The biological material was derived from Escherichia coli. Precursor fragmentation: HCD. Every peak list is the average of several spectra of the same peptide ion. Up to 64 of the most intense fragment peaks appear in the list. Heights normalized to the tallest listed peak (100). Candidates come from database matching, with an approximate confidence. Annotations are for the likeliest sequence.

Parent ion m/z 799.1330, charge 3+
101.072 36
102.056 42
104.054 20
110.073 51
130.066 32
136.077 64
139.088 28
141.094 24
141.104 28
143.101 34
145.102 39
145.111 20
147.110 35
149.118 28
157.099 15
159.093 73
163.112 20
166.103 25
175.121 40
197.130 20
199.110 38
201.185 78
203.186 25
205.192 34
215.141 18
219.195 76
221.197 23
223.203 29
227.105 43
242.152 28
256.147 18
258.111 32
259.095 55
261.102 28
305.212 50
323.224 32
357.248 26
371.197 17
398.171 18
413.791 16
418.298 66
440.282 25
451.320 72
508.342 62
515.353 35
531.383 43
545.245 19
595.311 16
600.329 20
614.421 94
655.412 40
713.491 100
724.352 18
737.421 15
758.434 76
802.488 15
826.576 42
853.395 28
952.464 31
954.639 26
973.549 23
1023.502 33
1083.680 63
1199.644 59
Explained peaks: 451.320 [y1], 508.342 [y2], 655.412 [y3], 802.488 [y4], 973.549 [y6], 1199.644 [y8], 600.329 [y8²⁺], 515.353 [b2], 614.421 [b3], 713.491 [b4], 826.576 [b5], 954.639 [b6], 1083.680 [b7], 371.197 [LQE internal], 398.171 [PEGN internal], 545.245 [PEGNF internal], 101.072 [imm Q], 102.056 [imm E], 305.212 [cleaved tag]
Best candidate: [iTRAQ8plex]-PLVVLQEIPEGNFFGK[iTRAQ8plex]
Reliability: 99%
Mods: an iTRAQ 8-plex tag on the N-terminus and an iTRAQ 8-plex tag on K16
Bond coverage: 12 of 15
Residues whose order the peaks leave open: P1-L2, P9-E10, G11-N12